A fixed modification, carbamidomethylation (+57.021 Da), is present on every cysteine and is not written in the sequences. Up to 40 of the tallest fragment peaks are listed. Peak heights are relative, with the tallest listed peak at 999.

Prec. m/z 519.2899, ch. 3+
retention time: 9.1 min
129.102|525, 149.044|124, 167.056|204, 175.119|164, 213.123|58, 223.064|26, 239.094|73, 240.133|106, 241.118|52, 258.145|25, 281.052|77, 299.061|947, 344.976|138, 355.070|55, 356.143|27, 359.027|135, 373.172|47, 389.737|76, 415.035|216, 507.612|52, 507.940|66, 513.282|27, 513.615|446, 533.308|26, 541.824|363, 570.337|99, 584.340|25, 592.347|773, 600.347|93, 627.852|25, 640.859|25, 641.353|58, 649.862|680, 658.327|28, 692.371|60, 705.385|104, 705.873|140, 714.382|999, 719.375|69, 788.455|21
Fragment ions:
175.119	y1+
600.347	y5+
541.824	y9++
592.347	y10++
649.862	y11++
714.382	y12++
258.145	b2+
373.172	b3+
533.308	y9-NH3++
640.859	y11-H2O++
641.353	y11-NH3++
705.873	y12-NH3++
240.133	b2-H2O+
241.118	b2-NH3+
356.143	b3-NH3+
513.282	precursor-H2O+++
513.615	precursor-NH3+++
Rank 1: KEDTPTKRPNTIR
P(correct): 0.99
Mods: none | Chemical formula: C65H114N22O22 | Matched intensity: 56% | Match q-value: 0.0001 | Measured neutral mass: 1554.848 Da

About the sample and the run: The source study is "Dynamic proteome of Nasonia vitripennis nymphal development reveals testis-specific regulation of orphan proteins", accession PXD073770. Derived from Nasonia vitripennis. enzyme=trypsin. MS used: Q Exactive HF.